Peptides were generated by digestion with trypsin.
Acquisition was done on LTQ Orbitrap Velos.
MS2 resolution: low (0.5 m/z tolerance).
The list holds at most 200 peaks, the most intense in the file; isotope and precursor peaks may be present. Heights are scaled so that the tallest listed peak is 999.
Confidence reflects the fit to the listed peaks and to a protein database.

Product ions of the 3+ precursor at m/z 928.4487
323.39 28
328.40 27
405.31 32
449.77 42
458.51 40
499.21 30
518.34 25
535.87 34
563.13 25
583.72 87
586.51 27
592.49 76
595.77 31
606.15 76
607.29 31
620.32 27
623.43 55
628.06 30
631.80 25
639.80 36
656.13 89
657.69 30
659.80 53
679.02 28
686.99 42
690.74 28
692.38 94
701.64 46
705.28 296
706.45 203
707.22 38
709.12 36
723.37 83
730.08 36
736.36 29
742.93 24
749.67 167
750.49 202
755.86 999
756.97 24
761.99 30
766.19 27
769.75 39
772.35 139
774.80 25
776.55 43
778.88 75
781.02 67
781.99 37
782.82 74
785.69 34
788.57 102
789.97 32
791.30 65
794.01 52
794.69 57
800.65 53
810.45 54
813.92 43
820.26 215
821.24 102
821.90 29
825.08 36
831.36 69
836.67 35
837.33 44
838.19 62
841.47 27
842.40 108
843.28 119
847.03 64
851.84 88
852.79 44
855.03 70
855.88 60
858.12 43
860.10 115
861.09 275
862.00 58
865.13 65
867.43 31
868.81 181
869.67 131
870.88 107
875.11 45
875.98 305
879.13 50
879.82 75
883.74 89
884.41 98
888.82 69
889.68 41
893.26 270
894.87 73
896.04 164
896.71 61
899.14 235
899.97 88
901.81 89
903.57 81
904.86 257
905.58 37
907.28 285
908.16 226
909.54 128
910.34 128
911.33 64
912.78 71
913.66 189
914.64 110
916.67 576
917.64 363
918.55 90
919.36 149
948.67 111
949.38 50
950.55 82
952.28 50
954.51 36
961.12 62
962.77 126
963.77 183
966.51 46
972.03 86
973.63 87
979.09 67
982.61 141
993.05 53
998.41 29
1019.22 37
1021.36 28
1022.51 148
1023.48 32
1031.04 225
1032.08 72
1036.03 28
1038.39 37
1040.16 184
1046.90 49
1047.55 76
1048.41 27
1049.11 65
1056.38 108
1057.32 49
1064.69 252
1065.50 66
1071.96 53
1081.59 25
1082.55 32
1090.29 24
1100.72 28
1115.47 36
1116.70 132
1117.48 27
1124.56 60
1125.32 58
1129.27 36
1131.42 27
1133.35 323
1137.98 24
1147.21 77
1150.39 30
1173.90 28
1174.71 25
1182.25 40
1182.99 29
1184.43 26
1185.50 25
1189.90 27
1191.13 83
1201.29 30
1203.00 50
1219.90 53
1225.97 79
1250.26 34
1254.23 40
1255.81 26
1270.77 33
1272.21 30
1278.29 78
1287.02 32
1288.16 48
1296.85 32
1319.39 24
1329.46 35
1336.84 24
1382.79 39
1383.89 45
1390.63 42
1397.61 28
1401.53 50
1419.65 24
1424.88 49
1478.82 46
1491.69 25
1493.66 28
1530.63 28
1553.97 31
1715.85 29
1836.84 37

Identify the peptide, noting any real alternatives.
SANMDHWQQRFPTHVKDVATVC(cam)R (99%)

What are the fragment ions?
705.28 → y6
820.26 → y7
948.67 → y8
1047.55 → y9
1382.79 → y12
843.28 → y14²⁺
907.28 → y15²⁺
1064.69 → y17²⁺
1133.35 → y18²⁺
755.86 → y18³⁺
875.98 → y21³⁺
656.13 → b6
842.40 → b7
1401.53 → b11
868.81 → b14²⁺
982.61 → b16²⁺
1040.16 → b17²⁺
860.10 → b14-H2O²⁺
909.54 → b15-H2O²⁺
973.63 → b16-H2O²⁺
1031.04 → b17-H2O²⁺
821.24 → y7 M+1
1048.41 → y9 M+1